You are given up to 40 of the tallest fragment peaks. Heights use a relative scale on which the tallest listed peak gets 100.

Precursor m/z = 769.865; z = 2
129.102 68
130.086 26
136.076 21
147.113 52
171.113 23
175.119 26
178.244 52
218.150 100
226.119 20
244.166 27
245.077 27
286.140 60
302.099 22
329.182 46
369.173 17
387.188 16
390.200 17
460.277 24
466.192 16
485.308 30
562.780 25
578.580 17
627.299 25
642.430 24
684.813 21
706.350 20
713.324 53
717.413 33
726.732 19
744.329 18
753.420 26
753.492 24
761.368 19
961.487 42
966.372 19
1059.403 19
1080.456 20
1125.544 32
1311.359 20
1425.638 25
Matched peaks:
y1 +K	147.113
y2 +A	218.150
y4 +IE	460.277
y6 +KE	717.413
y8 +DE	961.487
y9^2 +Y	562.780
y10^2 +E	627.299
y11^2 +D	684.813
y12 +G	1425.638
y12^2	713.324
b2 +IG	171.113
b3 +D	286.140
y1-H2O	129.102
y1-NH3	130.086
y3-H2O	329.182
DE internal	245.077
GDE internal	302.099
EKE internal	387.188
imm(Y)	136.076
Top hit: IGDEYDEKEIEAK - firm, 99%
Mods: none
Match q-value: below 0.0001
Protein: D-alanine--D-alanine ligase (ddl, A0A2M8TVZ4)
Species: Prevotella intermedia
Precursor neutral mass: 1537.715 Da

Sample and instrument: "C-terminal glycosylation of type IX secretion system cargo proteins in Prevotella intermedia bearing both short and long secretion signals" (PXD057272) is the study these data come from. In terms of species, the sample is from Prevotella intermedia ATCC 25611 = DSM 20706. Experimental condition: strain: ATCC 25611; medium: brain-heart infusion and tryptic soy broth with hemin, vitamin K and cysteine; time: 24 h growth. Cleavage enzyme: trypsin. Spectrometer: Orbitrap Fusion Lumos.